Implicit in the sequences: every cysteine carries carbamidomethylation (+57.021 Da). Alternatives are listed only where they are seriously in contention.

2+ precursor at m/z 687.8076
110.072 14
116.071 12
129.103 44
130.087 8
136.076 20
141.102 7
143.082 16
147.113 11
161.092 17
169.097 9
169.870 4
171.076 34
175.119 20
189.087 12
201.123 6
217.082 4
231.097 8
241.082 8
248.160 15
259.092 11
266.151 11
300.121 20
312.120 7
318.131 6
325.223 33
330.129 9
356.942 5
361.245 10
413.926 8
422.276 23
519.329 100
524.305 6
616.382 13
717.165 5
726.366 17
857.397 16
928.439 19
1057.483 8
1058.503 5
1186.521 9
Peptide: STEEAMSDYITK
Match confidence: confident
Chemical formula: C57H91N13O24S
Theoretical neutral mass: 1373.6021 Da
Mass error: -1.0 ppm
Explained intensity: 47%
Backbone bonds with an ion: 9 of 11
Protein match: ACB domain-containing protein (LOC100830841, I1I1B4)
Residues: 67-78
Taxon: Brachypodium distachyon
Precursor neutral mass: 1373.601 Da
Order taken from the database: S1-T2, S7-D8
Annotated peaks: 129.103 [y1-H2O]; 130.087 [y1-NH3]; 136.076 [Imm-Y]; 147.113 [y1]; 161.092 [a2]; 171.076 [b2-H2O]; 189.087 [b2]; 248.160 [y2]; 300.121 [b3-H2O]; 312.120 [internal-EEA-H2O]; 318.131 [b3]; 330.129 [internal-EEA]; 361.245 [y3]; 524.305 [y4]; 726.366 [y6]; 857.397 [y7]; 928.439 [y8]; 1057.483 [y9]; 1186.521 [y10]

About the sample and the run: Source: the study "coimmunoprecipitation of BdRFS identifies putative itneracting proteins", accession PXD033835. The material is from Brachypodium distachyon. Sample conditions: material: leaf; health: healthy; extract: co-immunoprecipitation eluate, in-gel trypsin digest. Digested with trypsin. The measurements were made on Q Exactive HF. Fragment peaks have been charge-reduced to 1+ wherever their charge could be determined.